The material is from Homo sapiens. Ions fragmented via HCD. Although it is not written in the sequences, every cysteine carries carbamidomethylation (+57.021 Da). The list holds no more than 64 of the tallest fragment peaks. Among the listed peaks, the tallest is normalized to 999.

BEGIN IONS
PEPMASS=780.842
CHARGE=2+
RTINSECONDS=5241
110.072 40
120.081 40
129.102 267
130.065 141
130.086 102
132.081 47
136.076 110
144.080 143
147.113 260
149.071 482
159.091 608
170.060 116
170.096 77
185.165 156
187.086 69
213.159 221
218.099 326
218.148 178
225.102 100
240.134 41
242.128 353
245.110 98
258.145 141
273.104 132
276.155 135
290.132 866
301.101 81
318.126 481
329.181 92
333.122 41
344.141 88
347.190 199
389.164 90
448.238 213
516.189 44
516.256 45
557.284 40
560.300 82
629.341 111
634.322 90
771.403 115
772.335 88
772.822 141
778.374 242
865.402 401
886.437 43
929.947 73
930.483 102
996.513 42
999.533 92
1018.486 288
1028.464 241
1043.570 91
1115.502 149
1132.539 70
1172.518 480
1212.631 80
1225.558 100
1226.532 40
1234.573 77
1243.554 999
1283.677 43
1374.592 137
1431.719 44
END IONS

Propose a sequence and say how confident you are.
WMAGSYSGSWTEAK
Match confidence: 0.99

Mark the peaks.
mz,ion
1243.554,y12
290.132,a2
159.091,immonium W
318.126,b2
1172.518,y11
865.402,y8
129.102,y1-H2O
147.113,y1
778.374,y7
1028.464,y9
448.238,y4
347.190,y3
218.148,y2
1115.502,y10
1374.592,y13
136.076,immonium Y
130.086,y1-NH3
1225.558,y12-H2O
329.181,y3-H2O
389.164,b3
634.322,y5
772.335,p-NH3^2+
1226.532,y12-NH3